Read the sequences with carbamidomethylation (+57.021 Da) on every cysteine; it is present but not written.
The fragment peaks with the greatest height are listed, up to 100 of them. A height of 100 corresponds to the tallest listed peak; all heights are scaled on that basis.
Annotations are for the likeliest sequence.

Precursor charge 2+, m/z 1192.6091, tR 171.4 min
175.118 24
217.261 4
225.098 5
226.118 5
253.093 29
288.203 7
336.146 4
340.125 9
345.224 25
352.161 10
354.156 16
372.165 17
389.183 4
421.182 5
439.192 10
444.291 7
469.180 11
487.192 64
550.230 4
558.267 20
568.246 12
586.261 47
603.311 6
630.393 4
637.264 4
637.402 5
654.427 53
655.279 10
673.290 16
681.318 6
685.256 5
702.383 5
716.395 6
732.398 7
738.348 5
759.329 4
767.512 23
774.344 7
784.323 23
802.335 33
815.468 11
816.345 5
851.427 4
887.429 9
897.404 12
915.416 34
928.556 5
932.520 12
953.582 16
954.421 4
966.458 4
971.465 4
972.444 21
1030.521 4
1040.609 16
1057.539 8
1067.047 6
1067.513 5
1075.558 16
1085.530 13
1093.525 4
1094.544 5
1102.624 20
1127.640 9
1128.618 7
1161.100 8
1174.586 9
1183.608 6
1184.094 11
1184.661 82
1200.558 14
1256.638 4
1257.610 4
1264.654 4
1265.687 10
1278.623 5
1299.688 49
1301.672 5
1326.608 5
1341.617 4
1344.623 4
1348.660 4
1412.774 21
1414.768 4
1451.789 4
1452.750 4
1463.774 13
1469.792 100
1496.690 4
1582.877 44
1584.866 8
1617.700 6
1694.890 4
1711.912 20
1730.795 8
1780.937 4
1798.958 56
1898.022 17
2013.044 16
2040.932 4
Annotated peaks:
y1 +R	175.12
y2 +I	288.20
y3 +G	345.22
y4 +V	444.29
y6 +PL	654.43
y7 +L	767.51
y9 +GE	953.58
y10 +S	1040.61
y11 +S	1127.64
y12 +G	1184.66
y13 +D	1299.69
y14 +L	1412.77
y15 +G	1469.79
y16 +L	1582.88
y17 +E	1711.91
y18 +S	1798.96
y19 +V	1898.02
y20 +D	2013.04
y21(2+) +H	1075.56
b3 +FSH	372.17
b4 +D	487.19
b5 +V	586.26
b6 +S	673.29
b7 +E	802.34
b8 +L	915.42
b9 +G	972.44
b10 +L	1085.53
b11 +D	1200.56
b16	1617.70
b17 +L	1730.80
y6-NH3	637.40
y15-H2O	1451.79
y17-NH3	1694.89
y18-H2O	1780.94
y21-NH3(2+)	1067.05
b3-H2O	354.16
b4-H2O	469.18
b5-H2O	568.25
b6-H2O	655.28
b7-H2O	784.32
b8-H2O	897.40
b10-H2O	1067.51
a5	558.27
a7	774.34
a8	887.43
precursor-H2O(2+)	1183.61
precursor-NH3(2+)	1184.09
internal SH	225.10
internal HD	253.09
internal SHD	340.13
internal HDV	352.16
internal SHDV	439.19
Putative IDs: {"FSHDVSELGLDGSSGELPLVGIR": 0.99}
Elemental formula: C104H166N28O36
Mass error: +0.7 ppm
Intensity explained: 80%
Backbone bonds with an ion: 19 of 22
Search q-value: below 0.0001
Source protein: Protein disulfide-isomerase (pdia3, A0A8M1NXI0)
Observed mass: 2383.204 Da
Order not shown by the fragments: F1-S2, G15-E16, P18-L19

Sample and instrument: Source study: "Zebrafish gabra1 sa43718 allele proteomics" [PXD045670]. Origin (species): Danio rerio. Recorded for this sample: material: whole brain homogenate. Digestion: trypsin. These spectra were measured on Q Exactive.